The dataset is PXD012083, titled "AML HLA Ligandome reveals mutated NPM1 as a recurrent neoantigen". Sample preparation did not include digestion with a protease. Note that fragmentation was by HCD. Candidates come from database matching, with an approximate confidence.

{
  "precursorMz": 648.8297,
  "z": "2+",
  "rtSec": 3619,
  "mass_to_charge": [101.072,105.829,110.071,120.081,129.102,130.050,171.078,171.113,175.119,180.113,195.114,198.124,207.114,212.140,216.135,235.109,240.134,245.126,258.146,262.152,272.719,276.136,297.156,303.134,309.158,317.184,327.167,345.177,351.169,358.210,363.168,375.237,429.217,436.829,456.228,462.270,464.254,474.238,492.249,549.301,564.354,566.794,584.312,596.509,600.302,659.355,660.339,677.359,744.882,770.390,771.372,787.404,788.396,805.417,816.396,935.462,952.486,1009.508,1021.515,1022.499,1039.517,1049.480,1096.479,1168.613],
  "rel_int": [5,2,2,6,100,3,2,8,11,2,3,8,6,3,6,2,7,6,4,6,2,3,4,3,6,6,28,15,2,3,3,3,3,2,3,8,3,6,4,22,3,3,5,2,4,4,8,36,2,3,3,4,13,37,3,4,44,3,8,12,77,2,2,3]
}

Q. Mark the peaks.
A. {"175.119": "y1 +R", "262.152": "y2 +S", "375.237": "y3 +L", "462.270": "y4 +S", "549.301": "y5 +S", "677.359": "y6 +Q", "805.417": "y7 +Q", "952.486": "y8 +F", "1039.517": "y9 +S", "584.312": "y10^2+ +K", "130.050": "b1 +(+42.01)-S", "258.146": "b2 +K", "345.177": "b3 +S", "492.249": "b4 +F", "245.126": "y2-NH3", "358.210": "y3-NH3", "659.355": "y6-H2O", "660.339": "y6-NH3", "787.404": "y7-H2O", "788.396": "y7-NH3", "935.462": "y8-NH3", "1021.515": "y9-H2O", "1022.499": "y9-NH3", "240.134": "b2-H2O", "327.167": "b3-H2O", "474.238": "b4-H2O", "317.184": "a3", "464.254": "a4", "198.124": "int(KS-H2O)", "207.114": "int(SF-CO)", "216.135": "int(KS)", "235.109": "int(SF)", "276.136": "int(FQ)", "363.168": "int(SFQ)", "101.072": "imm. Q", "120.081": "imm. F"}

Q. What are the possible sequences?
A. (+42.01)-SKSFQQSSLSR - 0.99